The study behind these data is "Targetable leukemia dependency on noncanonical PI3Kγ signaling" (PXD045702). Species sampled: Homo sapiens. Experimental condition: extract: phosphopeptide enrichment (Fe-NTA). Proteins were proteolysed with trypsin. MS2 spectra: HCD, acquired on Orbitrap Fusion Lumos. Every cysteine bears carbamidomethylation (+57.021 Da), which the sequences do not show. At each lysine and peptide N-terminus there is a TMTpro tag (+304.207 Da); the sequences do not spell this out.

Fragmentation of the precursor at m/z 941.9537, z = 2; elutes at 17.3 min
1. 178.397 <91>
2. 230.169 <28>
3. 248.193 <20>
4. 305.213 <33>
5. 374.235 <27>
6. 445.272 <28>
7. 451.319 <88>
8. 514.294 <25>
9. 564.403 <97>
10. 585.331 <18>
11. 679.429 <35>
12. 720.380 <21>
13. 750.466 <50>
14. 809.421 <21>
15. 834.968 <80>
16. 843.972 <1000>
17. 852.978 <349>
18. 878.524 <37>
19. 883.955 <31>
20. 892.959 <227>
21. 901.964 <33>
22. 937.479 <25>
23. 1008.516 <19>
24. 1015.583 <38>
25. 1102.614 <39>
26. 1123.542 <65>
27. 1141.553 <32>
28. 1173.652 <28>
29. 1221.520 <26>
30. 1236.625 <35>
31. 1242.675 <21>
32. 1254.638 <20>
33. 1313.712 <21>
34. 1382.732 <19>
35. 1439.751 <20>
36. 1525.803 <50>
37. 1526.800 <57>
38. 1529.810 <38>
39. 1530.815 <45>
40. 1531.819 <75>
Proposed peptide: S[Phospho]AS[Phospho]ASHQADIK [99%]
Modified residues: phosphorylation on S1 and phosphorylation on S3; Elemental formula: C61[13C]14H127N17[15N]4O30P2; Calculated monoisotopic mass: 1881.8884 Da; Share of listed intensity explained: 26%; Backbone bonds with an ion: 8 of 10; Species: Homo sapiens; Observed mass: 1881.893 Da; Stretches of unproven order: S1-S3
What each peak is:
1. 178.397 <91> ?
2. 230.169 <28> ?
3. 248.193 <20> ?
4. 305.213 <33> intact tag
5. 374.235 <27> ?
6. 445.272 <28> b_2-H3PO4
7. 451.319 <88> y_1
8. 514.294 <25> ?
9. 564.403 <97> y_2
10. 585.331 <18> ?
11. 679.429 <35> y_3
12. 720.380 <21> ?
13. 750.466 <50> y_4
14. 809.421 <21> ?
15. 834.968 <80> ?
16. 843.972 <1000> ?
17. 852.978 <349> ?
18. 878.524 <37> y_5
19. 883.955 <31> ?
20. 892.959 <227> p-H3PO4^2
21. 901.964 <33> ?
22. 937.479 <25> ?
23. 1008.516 <19> ?
24. 1015.583 <38> y_6
25. 1102.614 <39> y_7
26. 1123.542 <65> ?
27. 1141.553 <32> ?
28. 1173.652 <28> y_8
29. 1221.520 <26> b_9-H3PO4
30. 1236.625 <35> ?
31. 1242.675 <21> y_9-H3PO4
32. 1254.638 <20> ?
33. 1313.712 <21> y_10-H3PO4
34. 1382.732 <19> ?
35. 1439.751 <20> ?
36. 1525.803 <50> ?
37. 1526.800 <57> ?
38. 1529.810 <38> ?
39. 1530.815 <45> ?
40. 1531.819 <75> ?